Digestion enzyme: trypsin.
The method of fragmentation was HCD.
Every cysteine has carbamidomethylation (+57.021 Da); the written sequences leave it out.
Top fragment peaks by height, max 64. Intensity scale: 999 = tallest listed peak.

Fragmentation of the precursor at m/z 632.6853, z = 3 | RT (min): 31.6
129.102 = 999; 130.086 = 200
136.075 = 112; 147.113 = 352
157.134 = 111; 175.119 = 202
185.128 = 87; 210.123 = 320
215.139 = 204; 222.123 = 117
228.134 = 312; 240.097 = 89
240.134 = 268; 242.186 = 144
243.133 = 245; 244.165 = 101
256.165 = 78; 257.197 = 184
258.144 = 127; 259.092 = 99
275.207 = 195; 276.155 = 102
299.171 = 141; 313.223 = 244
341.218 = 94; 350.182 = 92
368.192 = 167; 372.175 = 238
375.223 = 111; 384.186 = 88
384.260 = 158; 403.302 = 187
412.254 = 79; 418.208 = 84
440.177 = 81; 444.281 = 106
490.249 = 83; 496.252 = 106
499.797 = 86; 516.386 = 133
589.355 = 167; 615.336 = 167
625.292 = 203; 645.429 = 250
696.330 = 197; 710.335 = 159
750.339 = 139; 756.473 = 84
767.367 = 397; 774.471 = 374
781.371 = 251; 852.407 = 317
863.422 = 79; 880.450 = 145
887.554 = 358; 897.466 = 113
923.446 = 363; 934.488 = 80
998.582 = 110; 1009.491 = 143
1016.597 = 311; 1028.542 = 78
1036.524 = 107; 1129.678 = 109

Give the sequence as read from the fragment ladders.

Precursor (3+) at m/z 632.6853: neutral mass 1895.034 Da.

We read the y series from the C-terminus, starting from water plus a proton (19.018):
y1 147.113: +128.095 = K
y2 275.207: +128.094 = K
y3 403.302: +128.095 = K
y4 516.386: +113.084 = L/I
y5 645.429: +129.043 = E
y6 774.471: +129.042 = E
y7 887.554: +113.083 = L/I
y8 1016.597: +129.043 = E
y9 1129.678: +113.081 = L/I
Gap from the last y ion to MH+: 766.36 = a gap, left open

b ions: N-terminus first, starting mass one proton (1.007):
b(n) 240.134: +239.127 = a gap, left open
b(n) 368.192: +128.058 = Q
b(n) 496.252: +128.060 = Q
b(n) 625.292: +129.040 = E
b(n) 696.330: +71.038 = A
b(n) 767.367: +71.037 = A
b(n) 880.450: +113.083 = L/I
b(n) 1009.491: +129.041 = E

That gives [239.127 Da]QQEAALELEELKKK; these steps do not settle the rest. Mass does not tell L from I, so L stands for either.

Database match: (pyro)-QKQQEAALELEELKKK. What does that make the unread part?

239.127: (pyro)-QK, 239.127 by calculation
Whole peptide: calculated 1895.036 Da, measured 1895.034.

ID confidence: high
Fragment matches:
mz,ion
147.113,y1+
275.207,y2+
403.302,y3+
516.386,y4+
645.429,y5+
774.471,y6+
887.554,y7+
444.281,y7++
1016.597,y8+
1129.678,y9+
240.134,b2+
368.192,b3+
496.252,b4+
625.292,b5+
696.330,b6+
767.367,b7+
384.186,b7++
880.450,b8+
1009.491,b9+
129.102,y1-H2O+
130.086,y1-NH3+
257.197,y2-H2O+
998.582,y8-H2O+
499.797,y8-H2O++
222.123,b2-H2O+
350.182,b3-H2O+
750.339,b7-NH3+
863.422,b8-NH3+
157.134,internal AL-CO
185.128,internal AL
215.139,internal LE-CO
242.186,internal LK
243.133,internal LE
256.165,internal AAL
259.092,internal EE
372.175,internal ELE